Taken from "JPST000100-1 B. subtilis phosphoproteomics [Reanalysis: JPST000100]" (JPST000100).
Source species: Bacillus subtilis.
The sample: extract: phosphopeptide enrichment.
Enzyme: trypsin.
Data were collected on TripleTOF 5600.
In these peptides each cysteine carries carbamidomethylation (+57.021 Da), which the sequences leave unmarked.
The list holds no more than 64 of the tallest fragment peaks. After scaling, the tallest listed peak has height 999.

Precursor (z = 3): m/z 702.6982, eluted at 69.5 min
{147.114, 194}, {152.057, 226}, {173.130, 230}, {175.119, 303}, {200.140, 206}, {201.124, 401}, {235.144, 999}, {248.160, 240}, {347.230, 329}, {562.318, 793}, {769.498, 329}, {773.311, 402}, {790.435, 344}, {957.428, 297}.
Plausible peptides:
* VYEDEHVLAFLDISQVTK (probable)
Modified residues: none
Chemical formula: C96H148N22O31
Calculated mass: 2105.0681 Da
Precursor mass error: +2.2 ppm
Bond coverage: 6 of 17
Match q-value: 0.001
Source protein: Protein hit (hit, O07513)
Residues the ladder does not order: V1-H6, V7-L11, D12-I13, S14-Q15
Assigned peaks:
235.144 a2
562.318 y5
773.311 b6
201.124 int(IS)
790.435 y7
347.230 y3
248.160 y2
173.130 int(IS-CO)
147.114 y1